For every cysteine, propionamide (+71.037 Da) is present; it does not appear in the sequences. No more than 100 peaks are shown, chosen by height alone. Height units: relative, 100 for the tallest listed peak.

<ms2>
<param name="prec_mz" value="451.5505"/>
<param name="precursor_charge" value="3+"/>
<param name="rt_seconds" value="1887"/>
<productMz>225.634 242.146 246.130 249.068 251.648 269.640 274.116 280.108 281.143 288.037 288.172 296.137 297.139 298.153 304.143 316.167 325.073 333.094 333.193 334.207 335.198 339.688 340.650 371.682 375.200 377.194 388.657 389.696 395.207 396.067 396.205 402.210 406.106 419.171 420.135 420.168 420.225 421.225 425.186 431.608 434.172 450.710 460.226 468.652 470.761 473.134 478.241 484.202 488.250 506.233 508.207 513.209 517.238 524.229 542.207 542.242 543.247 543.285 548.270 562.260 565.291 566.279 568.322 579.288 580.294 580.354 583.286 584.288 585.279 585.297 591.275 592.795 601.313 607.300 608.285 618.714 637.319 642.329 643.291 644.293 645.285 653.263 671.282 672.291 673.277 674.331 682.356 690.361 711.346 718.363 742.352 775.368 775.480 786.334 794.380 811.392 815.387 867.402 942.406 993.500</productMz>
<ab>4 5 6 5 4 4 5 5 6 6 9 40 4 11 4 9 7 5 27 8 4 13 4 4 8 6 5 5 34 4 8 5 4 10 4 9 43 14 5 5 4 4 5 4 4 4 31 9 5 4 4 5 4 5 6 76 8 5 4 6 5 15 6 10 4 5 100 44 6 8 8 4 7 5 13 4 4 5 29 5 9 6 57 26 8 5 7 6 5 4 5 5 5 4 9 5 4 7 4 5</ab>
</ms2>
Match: SAHVM(ox)EVYSWK
Assignment confidence: very strong
Other candidates: nothing close
Modifications: oxidation on M5
Molecular formula: C61H89N15O18S
Calculated monoisotopic mass: 1351.6231 Da
Precursor mass error: +4.9 ppm
Share of listed intensity explained: 58%
Bond coverage: 7 of 10
Order not shown by the fragments: S1-H3, W10-K11
What each peak is:
m/z 296.137: b3
m/z 297.139: b3 isotope
m/z 316.167: y2-NH3
m/z 333.193: y2
m/z 377.194: b4-H2O
m/z 395.207: b4
m/z 402.210: y3-H2O
m/z 420.225: y3
m/z 421.225: y3 isotope
m/z 478.241: b5-CH4SO
m/z 524.229: b5-H2O
m/z 542.242: b5
m/z 543.247: b5 isotope
m/z 583.286: y4
m/z 584.288: y4 isotope
m/z 585.297: y4 2nd isotope
m/z 643.291: a6
m/z 644.293: a6 isotope
m/z 653.263: b6-H2O
m/z 671.282: b6
m/z 672.291: b6 isotope
m/z 682.356: y5
m/z 794.380: y6-NH3
m/z 811.392: y6
m/z 993.500: y8-CH4SO

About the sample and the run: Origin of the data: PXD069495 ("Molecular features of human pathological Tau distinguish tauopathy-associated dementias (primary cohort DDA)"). Taxon: Homo sapiens. Sample details: material: cerebral cortex; clinical group: chronic traumatic encephalopathy; extract: sarkosyl-insoluble fraction. Digestion: trypsin. Spectra were acquired on timsTOF Pro.